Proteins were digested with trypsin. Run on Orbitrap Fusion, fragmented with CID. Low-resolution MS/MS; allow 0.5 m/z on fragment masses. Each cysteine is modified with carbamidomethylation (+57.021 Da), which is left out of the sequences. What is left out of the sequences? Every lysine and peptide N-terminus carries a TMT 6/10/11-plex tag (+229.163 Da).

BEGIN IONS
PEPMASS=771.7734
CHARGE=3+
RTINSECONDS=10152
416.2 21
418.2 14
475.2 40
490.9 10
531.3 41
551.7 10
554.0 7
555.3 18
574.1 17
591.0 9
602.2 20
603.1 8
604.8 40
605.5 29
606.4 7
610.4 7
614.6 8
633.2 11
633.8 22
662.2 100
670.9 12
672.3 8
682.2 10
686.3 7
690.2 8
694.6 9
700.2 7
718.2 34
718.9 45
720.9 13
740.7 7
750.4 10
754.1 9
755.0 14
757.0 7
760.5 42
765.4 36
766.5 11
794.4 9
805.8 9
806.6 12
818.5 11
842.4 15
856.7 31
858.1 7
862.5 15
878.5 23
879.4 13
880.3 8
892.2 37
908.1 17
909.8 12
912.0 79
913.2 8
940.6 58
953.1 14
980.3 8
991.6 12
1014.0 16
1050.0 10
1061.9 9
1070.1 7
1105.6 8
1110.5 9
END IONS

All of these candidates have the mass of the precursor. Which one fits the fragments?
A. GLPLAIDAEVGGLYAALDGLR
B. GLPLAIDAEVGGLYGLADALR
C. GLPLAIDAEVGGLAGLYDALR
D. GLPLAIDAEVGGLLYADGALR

D.

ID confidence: 0.99
Peak labels: 662.2 -> b12++; 940.6 -> b17-H2O++; 760.5 -> y15++; 531.3 -> y5; 604.8 -> b10++; 892.2 -> b16++; 765.4 -> y7; 718.2 -> b13++; 856.7 -> b15++; 878.5 -> y8; 633.8 -> b11++; 416.2 -> y4; 602.2 -> y6; 1014.0 -> y20++ or b19++; 879.4 -> y8 iso1; 991.6 -> y9; 766.5 -> y7 iso1; 1105.6 -> y11; 1070.1 -> b20++; 610.4 -> b4